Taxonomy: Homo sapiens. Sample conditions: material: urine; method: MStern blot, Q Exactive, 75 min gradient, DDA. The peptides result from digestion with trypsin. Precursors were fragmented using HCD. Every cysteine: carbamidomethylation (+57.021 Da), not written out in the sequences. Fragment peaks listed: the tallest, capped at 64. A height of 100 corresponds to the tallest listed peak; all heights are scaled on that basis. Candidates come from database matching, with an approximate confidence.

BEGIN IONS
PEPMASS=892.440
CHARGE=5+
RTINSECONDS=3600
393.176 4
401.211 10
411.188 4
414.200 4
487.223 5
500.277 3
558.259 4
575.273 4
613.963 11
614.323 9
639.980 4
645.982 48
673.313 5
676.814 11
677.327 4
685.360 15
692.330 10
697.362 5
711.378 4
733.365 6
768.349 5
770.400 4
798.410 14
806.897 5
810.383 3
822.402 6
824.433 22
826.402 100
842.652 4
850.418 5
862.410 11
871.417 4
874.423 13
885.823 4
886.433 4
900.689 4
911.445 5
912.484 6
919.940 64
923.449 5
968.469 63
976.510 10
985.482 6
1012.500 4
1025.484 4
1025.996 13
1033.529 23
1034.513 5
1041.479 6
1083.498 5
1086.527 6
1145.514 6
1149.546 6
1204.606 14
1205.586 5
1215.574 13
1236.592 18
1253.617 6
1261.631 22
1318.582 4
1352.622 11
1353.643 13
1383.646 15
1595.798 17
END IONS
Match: DTNRPLEPPSEFIVKVQDINDNPPEFLHETYHANVPER via the M+1 peak
Confidence: possible
Other possibilities: DTNRPLEPPSEFIVKVQDINDN[Deamidated]PPEFLHETYHANVPER, possible
Species: Homo sapiens; Neutral mass: 4457.164 Da (M+1 peak)
Annotation (first sequence):
y3 401.211
internal-EPPS 411.188
b4 487.223
y4 500.277
y5 614.323
y16+++ 645.982
y11++ 676.814
y6 685.360
b12++ 692.330
b6 697.362
y12++ 733.365
b14++ 798.410
y13++ 806.897
b7 826.402
y14-H2O++ 862.410
y14++ 871.417
y15++ 919.940
b8 923.449
y16++ 968.469
y8 985.482
y17++ 1025.484
b18++ 1033.529
y9 1086.527
b21++ 1204.606
y10 1215.574
b11 1236.592
b22++ 1261.631
y11 1352.622
b12 1383.646
b14 1595.798